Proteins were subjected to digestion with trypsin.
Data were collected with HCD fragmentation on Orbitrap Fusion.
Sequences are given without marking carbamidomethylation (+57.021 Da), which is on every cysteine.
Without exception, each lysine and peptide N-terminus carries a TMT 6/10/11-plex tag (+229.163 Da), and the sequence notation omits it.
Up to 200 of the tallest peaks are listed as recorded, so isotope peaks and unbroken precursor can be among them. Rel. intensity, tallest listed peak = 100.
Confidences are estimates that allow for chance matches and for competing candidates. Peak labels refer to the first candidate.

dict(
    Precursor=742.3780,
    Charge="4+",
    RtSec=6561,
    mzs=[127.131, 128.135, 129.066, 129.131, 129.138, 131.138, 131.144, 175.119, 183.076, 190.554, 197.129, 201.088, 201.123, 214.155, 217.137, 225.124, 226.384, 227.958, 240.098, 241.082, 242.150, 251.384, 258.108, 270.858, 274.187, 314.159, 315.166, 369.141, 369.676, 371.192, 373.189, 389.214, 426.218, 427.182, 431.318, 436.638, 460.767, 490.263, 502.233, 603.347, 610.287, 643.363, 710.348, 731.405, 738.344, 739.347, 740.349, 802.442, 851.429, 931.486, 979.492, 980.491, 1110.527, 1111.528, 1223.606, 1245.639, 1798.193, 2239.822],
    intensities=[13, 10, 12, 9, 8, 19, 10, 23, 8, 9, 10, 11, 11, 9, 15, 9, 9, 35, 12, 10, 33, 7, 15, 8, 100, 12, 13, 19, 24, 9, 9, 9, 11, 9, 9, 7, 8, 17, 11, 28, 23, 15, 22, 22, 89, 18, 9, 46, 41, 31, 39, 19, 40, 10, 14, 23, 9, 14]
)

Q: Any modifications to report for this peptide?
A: No, none to report.

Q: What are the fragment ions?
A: 175.119 y1, 274.187 y2, 389.214 y3, 490.263 y4, 603.347 y5, 731.405 y6, 802.442 y7, 931.486 y8, 1245.639 y11, 610.287 b3, 738.344 b4, 851.429 b5, 979.492 b6, 1110.527 b7, 1223.606 b8, 710.348 a4, 183.076 internal EA-H2O, 201.088 internal EA, 201.123 internal IS, 214.155 internal QL-CO, 240.098 internal QE-H2O, 242.150 internal QL, 258.108 internal QE, 315.166 internal ISN, 371.192 internal IQE, 373.189 internal LQM, 502.233 internal MIQE, 127.131 reporter, 128.135 reporter, 129.131 reporter, 129.138 reporter, 131.138 reporter, 131.144 reporter, 739.347 b4 isotope, 740.349 b4 2nd isotope, 980.491 b6 isotope, 1111.528 b7 isotope

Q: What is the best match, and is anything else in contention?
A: YCGQLQMIQEQISNLEAQITDVR
Match confidence: 99%

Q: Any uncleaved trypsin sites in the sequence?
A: Missed sites: 0.